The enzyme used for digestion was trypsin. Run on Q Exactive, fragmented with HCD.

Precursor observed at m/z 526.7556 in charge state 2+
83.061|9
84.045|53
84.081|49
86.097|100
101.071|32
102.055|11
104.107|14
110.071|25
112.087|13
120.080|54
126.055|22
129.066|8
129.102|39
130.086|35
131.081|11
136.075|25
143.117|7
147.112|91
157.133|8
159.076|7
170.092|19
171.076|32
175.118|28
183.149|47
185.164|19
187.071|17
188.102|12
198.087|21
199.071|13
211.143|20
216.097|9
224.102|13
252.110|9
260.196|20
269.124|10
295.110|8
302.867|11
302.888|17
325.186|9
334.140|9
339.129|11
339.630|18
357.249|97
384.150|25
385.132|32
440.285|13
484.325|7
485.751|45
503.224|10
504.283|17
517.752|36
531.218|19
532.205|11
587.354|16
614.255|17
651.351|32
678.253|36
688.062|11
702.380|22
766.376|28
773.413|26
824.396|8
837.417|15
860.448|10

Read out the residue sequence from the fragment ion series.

The precursor ion at m/z 526.7556 carries charge 2+, so its neutral mass is 1051.497 Da.

The y series goes from the C-terminus, and its starting value is water plus a proton (19.018):
y1 147.112: +128.094 = K
y2 260.196: +113.084 = L/I
y3 357.249: +97.053 = P
y4 504.283: +147.034 = M(+15.99)
y5 651.351: +147.068 = F
y6 766.376: +115.025 = D
y7 837.417: +71.041 = A
From the final y ion to the whole peptide (MH+): 215.09 = perhaps N + T, or Q + S (order unknown)

That gives [215.09]ADFM(ox)PLK; these steps do not settle the rest. Any L could be I.

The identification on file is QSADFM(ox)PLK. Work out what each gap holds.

215.09 Da is QS, whose residues add up to 215.091.
Total: 1051.501 Da calculated, 1051.497 Da from the precursor.

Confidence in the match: firm, 99%
Assignments: 84.045 is Q-17 immonium, 84.081 is K-17 immonium, 86.097 is L/I immonium, 101.071 is a1, 120.080 is F immonium, 129.102 is y1-18, 130.086 is y1-17, 131.081 is internal SA-28, 147.112 is y1, 159.076 is internal SA, 183.149 is internal PL-28, 187.071 is internal AD, 188.102 is a2, 198.087 is b2-18, 199.071 is b2-17, 211.143 is internal PL, 216.097 is b2, 260.196 is y2, 269.124 is b3-18, 295.110 is internal FM(ox), 334.140 is internal ADF, 357.249 is y3, 384.150 is b4-18, 385.132 is b4-17, 440.285 is y4-64, 504.283 is y4, 517.752 is prec-18^2+, 531.218 is b5-18, 532.205 is b5-17, 587.354 is y5-64, 651.351 is y5, 678.253 is b6-18, 702.380 is y6-64, 766.376 is y6, 773.413 is y7-64, 837.417 is y7, 860.448 is y8-64